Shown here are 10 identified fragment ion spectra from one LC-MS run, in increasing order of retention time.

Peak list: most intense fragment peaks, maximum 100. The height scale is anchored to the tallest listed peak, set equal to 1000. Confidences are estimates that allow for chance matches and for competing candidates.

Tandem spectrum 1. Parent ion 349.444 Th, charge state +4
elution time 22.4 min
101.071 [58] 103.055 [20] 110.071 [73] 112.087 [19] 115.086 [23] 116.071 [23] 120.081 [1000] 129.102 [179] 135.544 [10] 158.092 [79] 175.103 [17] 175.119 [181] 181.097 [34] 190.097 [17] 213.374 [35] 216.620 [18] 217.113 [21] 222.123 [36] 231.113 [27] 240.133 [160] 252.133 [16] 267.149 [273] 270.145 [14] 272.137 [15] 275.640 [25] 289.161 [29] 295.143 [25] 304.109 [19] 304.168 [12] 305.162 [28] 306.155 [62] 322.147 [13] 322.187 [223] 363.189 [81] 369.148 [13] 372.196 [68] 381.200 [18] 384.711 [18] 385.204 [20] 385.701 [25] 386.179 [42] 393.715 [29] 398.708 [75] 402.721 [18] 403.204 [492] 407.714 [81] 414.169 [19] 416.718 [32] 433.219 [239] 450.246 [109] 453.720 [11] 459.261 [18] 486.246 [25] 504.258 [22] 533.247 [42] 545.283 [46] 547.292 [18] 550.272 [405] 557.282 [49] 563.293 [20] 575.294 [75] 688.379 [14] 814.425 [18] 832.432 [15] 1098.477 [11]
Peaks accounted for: 120.081 imm(F); 433.219 y3-NH3; 322.187 y2; 175.119 y1; 240.133 b2-H2O; 450.246 y3; 407.714 b8-H2O++; 158.092 y1-NH3; 575.294 internal-PAHPTA; 110.071 imm(H); 372.196 b7-H2O++; 306.155 internal-PAH; 101.071 imm(Q); 545.283 b5-H2O; 416.718 b8++; 305.162 y2-NH3; 504.258 internal-PAHPT; 217.113 y3-NH3++; 563.293 b5; 112.087 imm(R-NH3); 381.200 b7++; 814.425 b8-H2O; 252.133 internal-PTA-H2O; 832.432 b8; 270.145 internal-PTA
Interpretation: EKPAHPTAIQFR
Chance of being right: 0.99
Chemical formula: C63H99N19O17 | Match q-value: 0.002

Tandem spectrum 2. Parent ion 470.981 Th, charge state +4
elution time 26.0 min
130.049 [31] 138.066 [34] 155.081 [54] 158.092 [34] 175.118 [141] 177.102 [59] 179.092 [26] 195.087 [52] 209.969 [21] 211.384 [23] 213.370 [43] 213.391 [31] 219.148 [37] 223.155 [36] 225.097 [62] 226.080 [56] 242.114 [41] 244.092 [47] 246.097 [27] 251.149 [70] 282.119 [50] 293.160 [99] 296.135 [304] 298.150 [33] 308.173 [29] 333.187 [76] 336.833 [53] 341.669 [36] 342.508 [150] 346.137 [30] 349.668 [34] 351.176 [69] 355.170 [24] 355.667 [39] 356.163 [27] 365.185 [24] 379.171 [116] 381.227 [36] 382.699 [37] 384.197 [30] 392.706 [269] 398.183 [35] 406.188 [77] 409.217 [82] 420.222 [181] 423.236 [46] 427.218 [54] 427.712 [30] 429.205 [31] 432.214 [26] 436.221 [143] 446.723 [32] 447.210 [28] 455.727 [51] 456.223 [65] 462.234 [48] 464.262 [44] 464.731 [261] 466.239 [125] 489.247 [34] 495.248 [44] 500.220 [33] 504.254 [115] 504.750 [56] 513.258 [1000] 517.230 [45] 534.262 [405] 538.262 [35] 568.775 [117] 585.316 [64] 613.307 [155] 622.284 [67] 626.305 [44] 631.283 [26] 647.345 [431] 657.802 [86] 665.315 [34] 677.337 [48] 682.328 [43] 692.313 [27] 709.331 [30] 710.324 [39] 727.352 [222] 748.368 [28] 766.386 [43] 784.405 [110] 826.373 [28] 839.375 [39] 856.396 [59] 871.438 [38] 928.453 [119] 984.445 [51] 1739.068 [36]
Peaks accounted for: 513.258 y10++; 647.345 y6; 534.262 y5; 296.135 b3; 392.706 y7++; 464.731 y9++; 727.352 b7; 420.222 y4; 613.307 b6; 342.508 y10+++; 436.221 y8++; 175.118 y1; 466.239 b5; 928.453 y9; 568.775 y11-H2O++; 379.171 internal-PGSH; 504.254 y10-H2O++; 784.405 y7; 409.217 b4; 333.187 y3; 251.149 internal-HI; 456.223 y9-NH3++; 585.316 a6; 225.097 internal-SH; 856.396 b8; 226.080 internal-NE-H2O; 504.750 y10-NH3++; 155.081 internal-PG; 427.218 y8-H2O++; 195.087 internal-GH; 455.727 y9-H2O++; 282.119 internal-GSH; 244.092 internal-NE; 517.230 y5-NH3; 242.114 internal-PGS; 355.667 b7-NH3++; 710.324 b7-NH3; 839.375 b8-NH3; 871.438 y8; 223.155 internal-HI-CO; 381.227 a4; 158.092 y1-NH3; 665.315 b13-H2O++; 298.150 b6-H2O++; 384.197 y7-NH3++; 427.712 y8-NH3++; 308.173 internal-GHI; 355.170 b7-H2O++
Interpretation: TGHIGFNEPGSHLNSGTR
Chance of being right: 0.99
Chemical formula: C79H121N27O27 | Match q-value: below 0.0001

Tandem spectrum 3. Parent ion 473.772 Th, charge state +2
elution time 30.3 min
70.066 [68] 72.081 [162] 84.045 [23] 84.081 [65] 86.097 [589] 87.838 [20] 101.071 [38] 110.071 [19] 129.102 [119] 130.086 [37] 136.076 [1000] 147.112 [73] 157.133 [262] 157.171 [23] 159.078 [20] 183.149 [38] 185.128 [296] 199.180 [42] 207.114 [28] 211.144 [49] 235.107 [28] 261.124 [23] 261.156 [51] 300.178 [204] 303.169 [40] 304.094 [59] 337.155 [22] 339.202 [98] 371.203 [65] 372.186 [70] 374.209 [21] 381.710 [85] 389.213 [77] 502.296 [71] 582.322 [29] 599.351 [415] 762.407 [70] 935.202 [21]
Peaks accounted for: 136.076 imm(Y); 86.097 imm(L/I); 599.351 y5; 185.128 b2; 157.133 a2; 300.178 y5++; 129.102 y1-H2O; 339.202 internal-PIQ; 381.710 y6++; 389.213 y3; 147.112 y1; 502.296 y4; 372.186 y3-NH3; 762.407 y6; 70.066 imm(P); 371.203 y3-H2O; 84.081 imm(K-NH3); 261.156 y2; 211.144 internal-PI; 101.071 imm(Q); 183.149 internal-PI-CO; 130.086 y1-NH3; 582.322 y5-NH3; 207.114 internal-AY-CO; 235.107 internal-AY; 84.045 imm(Q-NH3); 261.124 internal-YP; 374.209 internal-YPI
Interpretation: LAYPIQNK
Chance of being right: 0.99
Chemical formula: C44H71N11O12 | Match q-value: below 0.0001

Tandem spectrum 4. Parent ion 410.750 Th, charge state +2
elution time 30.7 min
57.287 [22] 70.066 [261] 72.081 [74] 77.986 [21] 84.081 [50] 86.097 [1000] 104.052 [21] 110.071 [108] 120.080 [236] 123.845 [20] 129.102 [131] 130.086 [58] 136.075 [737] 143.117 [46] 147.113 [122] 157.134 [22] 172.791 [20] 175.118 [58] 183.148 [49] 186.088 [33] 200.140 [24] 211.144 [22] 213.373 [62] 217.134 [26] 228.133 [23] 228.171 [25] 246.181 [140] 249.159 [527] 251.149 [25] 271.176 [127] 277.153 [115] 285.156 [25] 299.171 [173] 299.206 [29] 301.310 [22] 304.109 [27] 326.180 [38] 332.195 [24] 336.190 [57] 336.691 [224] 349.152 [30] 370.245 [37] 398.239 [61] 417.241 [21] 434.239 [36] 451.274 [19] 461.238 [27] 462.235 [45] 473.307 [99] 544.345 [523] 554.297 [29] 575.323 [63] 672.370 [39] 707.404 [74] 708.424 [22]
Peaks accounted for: 86.097 imm(L/I); 136.075 imm(Y); 249.159 a2; 544.345 y6; 299.171 internal-AGGI; 246.181 y2; 129.102 y1-H2O; 147.113 y1; 277.153 b2; 473.307 y5; 72.081 imm(V); 707.404 y7; 575.323 b6; 130.086 y1-NH3; 84.081 imm(K-NH3); 462.235 b5; 434.239 a5; 186.088 internal-AGG; 349.152 internal-YAGG; 228.171 y2-H2O; 228.133 internal-GGI
Interpretation: LYAGGIVK
Chance of being right: 0.99
Chemical formula: C39H65N9O10 | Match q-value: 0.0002

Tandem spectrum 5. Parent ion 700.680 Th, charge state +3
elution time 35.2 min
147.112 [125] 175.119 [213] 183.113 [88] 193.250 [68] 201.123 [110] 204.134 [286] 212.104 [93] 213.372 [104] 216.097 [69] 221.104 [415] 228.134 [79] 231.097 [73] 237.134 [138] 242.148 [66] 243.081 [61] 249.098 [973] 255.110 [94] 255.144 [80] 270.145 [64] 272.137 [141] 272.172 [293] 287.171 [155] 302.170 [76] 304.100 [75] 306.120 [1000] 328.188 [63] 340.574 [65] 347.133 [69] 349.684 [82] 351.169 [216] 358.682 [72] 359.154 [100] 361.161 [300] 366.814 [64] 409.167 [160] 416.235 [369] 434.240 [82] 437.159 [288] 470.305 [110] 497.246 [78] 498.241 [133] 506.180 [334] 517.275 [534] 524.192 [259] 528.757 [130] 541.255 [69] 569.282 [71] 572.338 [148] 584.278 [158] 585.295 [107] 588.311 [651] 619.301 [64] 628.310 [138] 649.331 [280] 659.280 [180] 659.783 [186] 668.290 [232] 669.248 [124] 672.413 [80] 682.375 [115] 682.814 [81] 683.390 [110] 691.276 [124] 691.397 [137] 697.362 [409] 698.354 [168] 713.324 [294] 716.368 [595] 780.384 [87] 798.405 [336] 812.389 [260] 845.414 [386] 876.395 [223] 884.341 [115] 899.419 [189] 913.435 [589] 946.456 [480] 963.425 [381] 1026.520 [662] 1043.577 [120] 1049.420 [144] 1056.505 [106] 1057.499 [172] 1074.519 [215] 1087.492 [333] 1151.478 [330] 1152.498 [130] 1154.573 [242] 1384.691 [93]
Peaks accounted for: 1026.520 b9; 588.311 y6; 716.368 y7; 913.435 b8; 517.275 y5; 946.456 y9; 697.362 b6; 845.414 y8; 798.405 b7; 272.172 y2; 1154.573 b10; 1074.519 y10; 175.119 y1; 1057.499 y10-NH3; 698.354 y7-H2O; 584.278 b5; 272.137 b2; 628.310 b11++; 528.757 y10-H2O++; 585.295 y11-H2O++; 1056.505 y10-H2O; 359.154 internal-QTE; 255.110 b2-NH3; 1384.691 b12; 349.684 y7-H2O++; 255.144 y2-NH3; 497.246 b4; 302.170 internal-SIT; 358.682 y7++; 569.282 b10-NH3++; 619.301 b11-H2O++
Interpretation: DRPQSITDLQTEQATGSPR
Chance of being right: 0.99
Chemical formula: C85H142N28O34 | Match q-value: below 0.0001

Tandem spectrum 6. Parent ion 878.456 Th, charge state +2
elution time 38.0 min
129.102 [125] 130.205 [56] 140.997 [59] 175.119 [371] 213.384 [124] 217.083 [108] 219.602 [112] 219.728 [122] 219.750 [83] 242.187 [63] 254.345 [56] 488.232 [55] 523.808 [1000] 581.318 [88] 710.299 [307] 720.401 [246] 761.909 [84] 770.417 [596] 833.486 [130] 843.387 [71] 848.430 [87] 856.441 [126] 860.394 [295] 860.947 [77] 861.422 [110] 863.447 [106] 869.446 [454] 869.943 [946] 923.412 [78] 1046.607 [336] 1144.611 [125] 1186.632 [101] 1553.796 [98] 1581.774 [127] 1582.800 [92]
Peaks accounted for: 523.808 y9++; 869.943 precursor-NH3++; 770.417 y13++; 869.446 precursor-H2O++; 175.119 y1; 1046.607 y9; 710.299 b6; 720.401 y6; 833.486 y7; 1581.774 b14; 1144.611 y10-NH3; 217.083 b2; 1553.796 a14; 581.318 y10++; 761.909 y13-NH3++; 923.412 b8
Interpretation: SESYKDGRIPLSTFR
Chance of being right: 0.90
Chemical formula: C77H122N22O25 | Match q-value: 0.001 | Protein: Small ribosomal subunit protein uS3 (rpsC, A0A1H4N9W7)

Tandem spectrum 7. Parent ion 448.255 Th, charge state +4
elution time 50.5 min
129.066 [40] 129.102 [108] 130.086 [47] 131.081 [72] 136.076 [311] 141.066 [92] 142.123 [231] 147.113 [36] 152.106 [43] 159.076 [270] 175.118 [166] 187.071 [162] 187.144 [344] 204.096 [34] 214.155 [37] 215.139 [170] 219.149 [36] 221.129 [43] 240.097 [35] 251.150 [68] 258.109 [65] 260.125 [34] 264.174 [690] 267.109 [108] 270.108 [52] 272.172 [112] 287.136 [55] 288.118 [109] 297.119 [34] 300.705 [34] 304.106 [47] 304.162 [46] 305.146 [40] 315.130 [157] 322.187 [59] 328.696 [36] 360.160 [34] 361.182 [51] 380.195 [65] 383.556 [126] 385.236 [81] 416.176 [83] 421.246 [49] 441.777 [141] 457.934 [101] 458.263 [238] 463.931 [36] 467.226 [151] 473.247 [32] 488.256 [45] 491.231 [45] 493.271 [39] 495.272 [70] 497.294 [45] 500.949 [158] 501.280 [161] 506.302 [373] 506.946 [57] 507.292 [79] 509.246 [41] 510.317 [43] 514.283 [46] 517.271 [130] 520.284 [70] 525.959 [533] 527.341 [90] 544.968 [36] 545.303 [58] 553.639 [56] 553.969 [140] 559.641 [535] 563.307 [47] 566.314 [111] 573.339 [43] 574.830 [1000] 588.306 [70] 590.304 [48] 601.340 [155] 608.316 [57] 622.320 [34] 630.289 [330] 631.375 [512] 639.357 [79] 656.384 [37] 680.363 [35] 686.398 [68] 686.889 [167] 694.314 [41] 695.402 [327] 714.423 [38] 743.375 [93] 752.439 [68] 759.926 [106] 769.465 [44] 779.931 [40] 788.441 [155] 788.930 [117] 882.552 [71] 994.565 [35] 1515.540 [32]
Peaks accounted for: 574.830 y9++; 264.174 y4++; 559.641 y14+++; 525.959 y13+++; 631.375 y10++; 506.302 y8++; 187.144 a2; 695.402 y11++; 159.076 internal-TG; 215.139 b2; 686.889 y11-NH3++; 175.118 y1; 187.071 internal-GE; 315.130 internal-GEQ; 788.441 y13++; 441.777 y7++; 383.556 y9+++; 272.172 y2; 566.314 y9-NH3++; 288.118 internal-TGE; 267.109 internal-HE; 141.066 internal-TG-H2O; 527.341 y4; 416.176 internal-TGEQ; 385.236 y6++; 639.357 y5-NH3; 131.081 internal-TG-CO; 882.552 y7; 752.439 y6-NH3; 251.150 internal-LH; 686.398 y11-H2O++; 258.109 internal-EQ; 380.195 internal-LHE; 506.946 b13+++; 270.108 internal-TGE-H2O; 421.246 y10+++; 497.294 y8-H2O++; 769.465 y6; 510.317 y4-NH3; 656.384 y5; 328.696 y5++; 994.565 y8-NH3; 240.097 internal-EQ-H2O; 297.119 internal-GEQ-H2O
Interpretation: ITGEQLHEILEVRPR
Chance of being right: 0.99
Chemical formula: C78H132N24O24 | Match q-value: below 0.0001 | Protein: Amidophosphoribosyltransferase (SAMN05192540_0989, A0A1H4KL89)

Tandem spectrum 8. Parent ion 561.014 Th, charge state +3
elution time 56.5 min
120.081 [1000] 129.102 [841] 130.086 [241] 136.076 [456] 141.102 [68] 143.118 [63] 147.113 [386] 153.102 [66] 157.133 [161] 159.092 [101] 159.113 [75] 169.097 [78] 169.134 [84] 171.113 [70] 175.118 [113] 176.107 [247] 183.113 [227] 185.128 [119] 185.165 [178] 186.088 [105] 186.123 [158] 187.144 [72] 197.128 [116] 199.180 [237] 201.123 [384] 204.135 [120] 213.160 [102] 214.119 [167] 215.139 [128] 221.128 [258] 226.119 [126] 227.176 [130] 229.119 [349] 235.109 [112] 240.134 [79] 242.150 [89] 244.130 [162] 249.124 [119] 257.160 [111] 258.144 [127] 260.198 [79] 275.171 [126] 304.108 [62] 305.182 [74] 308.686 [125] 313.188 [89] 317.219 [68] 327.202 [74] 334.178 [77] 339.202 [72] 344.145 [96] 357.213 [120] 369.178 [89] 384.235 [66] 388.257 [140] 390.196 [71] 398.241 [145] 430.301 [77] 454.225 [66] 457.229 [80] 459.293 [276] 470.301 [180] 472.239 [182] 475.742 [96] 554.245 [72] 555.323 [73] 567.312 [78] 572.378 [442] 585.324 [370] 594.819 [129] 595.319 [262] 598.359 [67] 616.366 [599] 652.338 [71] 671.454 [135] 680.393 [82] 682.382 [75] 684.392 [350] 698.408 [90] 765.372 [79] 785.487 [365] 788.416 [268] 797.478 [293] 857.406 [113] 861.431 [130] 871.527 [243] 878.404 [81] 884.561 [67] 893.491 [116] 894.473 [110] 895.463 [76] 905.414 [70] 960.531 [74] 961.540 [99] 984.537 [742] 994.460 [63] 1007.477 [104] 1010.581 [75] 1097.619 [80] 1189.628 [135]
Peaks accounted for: 129.102 y1-H2O; 572.378 y5; 147.113 y1; 785.487 y7; 684.392 b6; 797.478 b7; 459.293 y4; 130.086 y1-NH3; 472.239 internal-KDVE; 185.165 a2; 398.241 internal-NVLA; 388.257 y3; 671.454 y6; 258.144 y2-NH3; 275.171 y2; 257.160 y2-H2O; 213.160 b2; 344.145 internal-DVE; 313.188 internal-VNV; 1010.581 b9; 327.202 internal-IVN; 555.323 b10++; 884.561 y8
Interpretation: IVKDVEIVNVLAIQK
Chance of being right: 0.90
Other contenders: IVKDEVIVNVLAIQK, 0.10
Chemical formula: C77H137N19O22 | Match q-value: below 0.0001
Probably mixed in: IDLDKLPVGDPTLSAK (3+), giving 229.119 b2; 305.182 y3; 457.229 b4; 585.324 b5; 616.366 y6; 698.408 b6; 788.416 y8; 984.537 y10; 1097.619 y11

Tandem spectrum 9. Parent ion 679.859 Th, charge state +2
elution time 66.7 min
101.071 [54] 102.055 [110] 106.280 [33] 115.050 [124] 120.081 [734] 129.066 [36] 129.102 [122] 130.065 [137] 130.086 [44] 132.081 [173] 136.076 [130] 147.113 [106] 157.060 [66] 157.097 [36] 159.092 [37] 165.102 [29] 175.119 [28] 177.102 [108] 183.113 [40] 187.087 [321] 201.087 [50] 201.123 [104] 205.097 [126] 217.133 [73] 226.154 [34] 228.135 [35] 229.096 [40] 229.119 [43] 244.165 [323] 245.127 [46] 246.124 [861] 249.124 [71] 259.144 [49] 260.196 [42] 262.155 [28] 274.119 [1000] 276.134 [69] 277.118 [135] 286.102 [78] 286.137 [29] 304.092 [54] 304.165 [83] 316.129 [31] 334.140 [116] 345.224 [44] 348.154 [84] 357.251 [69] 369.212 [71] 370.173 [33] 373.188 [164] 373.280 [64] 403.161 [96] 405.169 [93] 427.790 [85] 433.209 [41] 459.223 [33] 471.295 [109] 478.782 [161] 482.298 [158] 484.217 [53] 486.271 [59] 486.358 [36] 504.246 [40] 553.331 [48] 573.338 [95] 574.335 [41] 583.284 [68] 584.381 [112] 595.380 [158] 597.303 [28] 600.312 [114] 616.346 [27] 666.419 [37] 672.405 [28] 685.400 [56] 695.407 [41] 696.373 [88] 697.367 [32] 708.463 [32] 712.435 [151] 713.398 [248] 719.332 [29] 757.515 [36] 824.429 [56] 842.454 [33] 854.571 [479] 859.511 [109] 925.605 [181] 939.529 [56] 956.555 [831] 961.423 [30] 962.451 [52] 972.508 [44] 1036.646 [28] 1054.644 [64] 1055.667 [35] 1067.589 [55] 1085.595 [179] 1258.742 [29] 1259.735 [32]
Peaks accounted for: 274.119 b2; 246.124 a2; 956.555 y8; 120.081 imm(F); 244.165 y2; 713.398 internal-PFQLNL; 1085.595 y9; 373.188 internal-PFQ; 478.782 y8++; 712.435 y6; 129.102 y1-H2O; 600.312 internal-PFQLN; 584.381 y5; 102.055 imm(E); 471.295 y4; 859.511 y7; 147.113 y1; 403.161 b3; 217.133 internal-PF-CO; 276.134 internal-FQ; 357.251 y3; 486.271 internal-PFQL; 939.529 y8-NH3; 1067.589 y9-H2O; 101.071 imm(Q); 245.127 internal-PF; 130.086 y1-NH3; 695.407 y6-NH3; 159.092 imm(W); 228.135 internal-LN; 226.154 y2-H2O; 316.129 internal-WE
Interpretation: SWEPFQLNLPK
Chance of being right: 0.99
Chemical formula: C65H95N15O17 | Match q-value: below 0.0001
Probably mixed in: VGFEAPASLIIIK (2+), giving 157.097 b2; 260.196 y2; 304.165 b3; 373.280 y3; 433.209 b4; 504.246 b5; 757.515 y7; 854.571 y8; 925.605 y9; 1258.742 y12

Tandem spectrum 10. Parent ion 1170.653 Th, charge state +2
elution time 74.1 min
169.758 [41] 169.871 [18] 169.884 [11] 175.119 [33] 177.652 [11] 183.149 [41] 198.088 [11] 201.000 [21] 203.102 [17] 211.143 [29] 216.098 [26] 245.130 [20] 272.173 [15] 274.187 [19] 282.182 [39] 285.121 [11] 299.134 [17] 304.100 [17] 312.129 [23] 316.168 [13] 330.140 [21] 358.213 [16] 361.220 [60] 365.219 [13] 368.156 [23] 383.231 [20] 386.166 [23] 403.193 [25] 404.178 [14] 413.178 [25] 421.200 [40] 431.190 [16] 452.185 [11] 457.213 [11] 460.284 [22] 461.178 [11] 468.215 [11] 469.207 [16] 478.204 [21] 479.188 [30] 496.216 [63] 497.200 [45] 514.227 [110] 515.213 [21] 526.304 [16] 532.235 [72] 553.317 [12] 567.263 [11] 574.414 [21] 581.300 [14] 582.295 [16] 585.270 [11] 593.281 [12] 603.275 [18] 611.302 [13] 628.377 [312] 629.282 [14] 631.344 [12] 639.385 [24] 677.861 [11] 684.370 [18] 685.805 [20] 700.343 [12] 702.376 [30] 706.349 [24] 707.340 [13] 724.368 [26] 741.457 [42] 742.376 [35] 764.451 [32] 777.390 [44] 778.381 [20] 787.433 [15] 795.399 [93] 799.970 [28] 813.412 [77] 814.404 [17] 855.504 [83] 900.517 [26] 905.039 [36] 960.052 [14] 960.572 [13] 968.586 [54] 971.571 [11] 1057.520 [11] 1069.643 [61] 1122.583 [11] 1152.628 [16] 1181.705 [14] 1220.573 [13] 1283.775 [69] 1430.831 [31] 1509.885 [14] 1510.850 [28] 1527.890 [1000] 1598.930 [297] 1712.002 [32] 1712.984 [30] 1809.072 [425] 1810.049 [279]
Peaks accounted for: 1527.890 y14; 1809.072 y17; 628.377 y6; 1598.930 y15; 514.227 b6-H2O; 795.399 b9-H2O; 855.504 y8; 813.412 b9; 532.235 b6; 1283.775 y12; 1069.643 y10; 361.220 y3; 968.586 y9; 741.457 y7; 183.149 internal-PI-CO; 282.182 internal-PIA; 905.039 y17++; 742.376 b8; 175.119 y1; 1712.002 y16; 764.451 y14++; 1430.831 y13; 211.143 internal-PI; 799.970 y15++; 1510.850 y14-NH3; 216.098 internal-SQ; 724.368 b8-H2O; 639.385 internal-PIAPFI; 386.166 b5-H2O; 460.284 y4; 330.140 internal-GGSQ; 515.213 b6-NH3; 245.130 internal-PF; 274.187 y2; 299.134 b4-H2O; 203.102 b2; 1152.628 b12-H2O; 358.213 internal-PFI; 526.304 internal-PIAPF; 960.052 y18-H2O++; 629.282 b7; 404.178 b5; 1509.885 y14-H2O; 316.168 internal-APF; 198.088 internal-SQ-H2O; 1057.520 b11
Interpretation: TTGGSQPIAPFITTLNIPAVSVR
Chance of being right: 0.99
Chemical formula: C105H174N28O32 | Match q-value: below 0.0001

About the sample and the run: Taxonomy: Maribacter sp. MAR_2009_72. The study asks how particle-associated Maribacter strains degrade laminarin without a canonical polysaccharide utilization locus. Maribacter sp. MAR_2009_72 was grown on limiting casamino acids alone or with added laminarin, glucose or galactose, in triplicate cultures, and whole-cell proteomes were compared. Conditions of this sample: strain: MAR_2009_72 (DSM 29384); material: cells; medium: HaHa_100V with 0.3 g/L casamino acids; treatment: galactose; dose: 2 g/L; time: harvest at OD600 0.25. The proteins were cleaved with trypsin. The instrument was Q Exactive HF, and the fragmentation method was HCD.